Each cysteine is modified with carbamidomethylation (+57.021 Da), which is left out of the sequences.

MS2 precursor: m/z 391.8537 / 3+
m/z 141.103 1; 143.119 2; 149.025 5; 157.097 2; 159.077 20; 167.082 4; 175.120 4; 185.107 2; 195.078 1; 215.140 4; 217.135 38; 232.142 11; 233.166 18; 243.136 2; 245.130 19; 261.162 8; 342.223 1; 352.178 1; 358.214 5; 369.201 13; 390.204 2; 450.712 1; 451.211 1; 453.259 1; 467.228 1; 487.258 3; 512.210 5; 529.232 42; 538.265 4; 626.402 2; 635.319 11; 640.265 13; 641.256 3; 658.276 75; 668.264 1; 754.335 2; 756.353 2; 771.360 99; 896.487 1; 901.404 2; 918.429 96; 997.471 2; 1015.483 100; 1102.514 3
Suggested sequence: ASPFLECHGR
Probability: 0.65
Next best: SAPFIECHGR, 0.35
The fragments do not clearly separate these candidates.
Neutral mass: 1172.539 Da
Matched peaks (first sequence):
m/z 141.103 1 [unassigned]; 143.119 2 [unassigned]; 149.025 5 [unassigned]; 157.097 2 [unassigned]; 159.077 20 [b2]; 167.082 4 [unassigned]; 175.120 4 [y1]; 185.107 2 [y3++]; 195.078 1 [unassigned]; 215.140 4 [internal LE-CO]; 217.135 38 [internal PF-CO]; 232.142 11 [y2]; 233.166 18 [internal FL-CO]; 243.136 2 [internal LE]; 245.130 19 [internal PF]; 261.162 8 [internal FL]; 342.223 1 [unassigned]; 352.178 1 [y3-NH3]; 358.214 5 [internal PFL]; 369.201 13 [y3]; 390.204 2 [internal FLE]; 450.712 1 [y7-H2O++]; 451.211 1 [y7-H2O++ isotope]; 453.259 1 [unassigned]; 467.228 1 [unassigned]; 487.258 3 [internal PFLE]; 512.210 5 [y4-NH3]; 529.232 42 [y4]; 538.265 4 [unassigned]; 626.402 2 [unassigned]; 635.319 11 [unassigned]; 640.265 13 [y5-H2O]; 641.256 3 [y5-NH3]; 658.276 75 [y5]; 668.264 1 [unassigned]; 754.335 2 [y6-NH3]; 756.353 2 [unassigned]; 771.360 99 [y6]; 896.487 1 [unassigned]; 901.404 2 [y7-NH3]; 918.429 96 [y7]; 997.471 2 [y8-H2O]; 1015.483 100 [y8]; 1102.514 3 [y9]

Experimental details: This one is from Homo sapiens. Conditions of this sample: material: laser-microdissected glomeruli (FFPE kidney biopsy); clinical group: C3 glomerulonephritis. For digestion, trypsin was used.